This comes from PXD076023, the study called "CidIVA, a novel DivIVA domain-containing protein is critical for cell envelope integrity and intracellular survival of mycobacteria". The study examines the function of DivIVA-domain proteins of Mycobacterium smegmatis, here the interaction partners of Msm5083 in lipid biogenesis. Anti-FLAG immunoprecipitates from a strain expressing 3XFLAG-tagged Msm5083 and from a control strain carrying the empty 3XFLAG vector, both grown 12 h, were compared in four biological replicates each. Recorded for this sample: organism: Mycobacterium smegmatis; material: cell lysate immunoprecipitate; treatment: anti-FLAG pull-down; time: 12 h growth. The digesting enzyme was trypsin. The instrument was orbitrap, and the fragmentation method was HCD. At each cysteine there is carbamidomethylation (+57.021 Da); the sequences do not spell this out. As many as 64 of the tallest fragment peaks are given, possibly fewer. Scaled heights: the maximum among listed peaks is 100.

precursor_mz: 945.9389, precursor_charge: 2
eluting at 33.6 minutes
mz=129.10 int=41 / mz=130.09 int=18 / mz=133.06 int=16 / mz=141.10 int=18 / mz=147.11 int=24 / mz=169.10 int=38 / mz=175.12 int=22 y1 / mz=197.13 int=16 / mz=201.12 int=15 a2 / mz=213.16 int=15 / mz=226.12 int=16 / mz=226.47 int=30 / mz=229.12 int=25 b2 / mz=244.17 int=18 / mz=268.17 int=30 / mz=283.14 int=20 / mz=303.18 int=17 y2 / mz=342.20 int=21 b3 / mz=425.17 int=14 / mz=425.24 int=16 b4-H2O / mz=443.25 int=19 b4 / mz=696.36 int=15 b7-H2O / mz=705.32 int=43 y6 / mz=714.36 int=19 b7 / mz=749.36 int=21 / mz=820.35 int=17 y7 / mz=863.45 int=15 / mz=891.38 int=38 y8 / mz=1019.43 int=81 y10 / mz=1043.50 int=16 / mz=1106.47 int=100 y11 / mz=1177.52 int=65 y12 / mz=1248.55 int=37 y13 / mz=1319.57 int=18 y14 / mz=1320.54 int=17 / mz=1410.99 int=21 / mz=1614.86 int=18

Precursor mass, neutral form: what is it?
Using (m/z − 1.00728) × 2, the mass is 1889.863 Da.

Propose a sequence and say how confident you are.
DLITEAAASGAADGTDEQR (99%)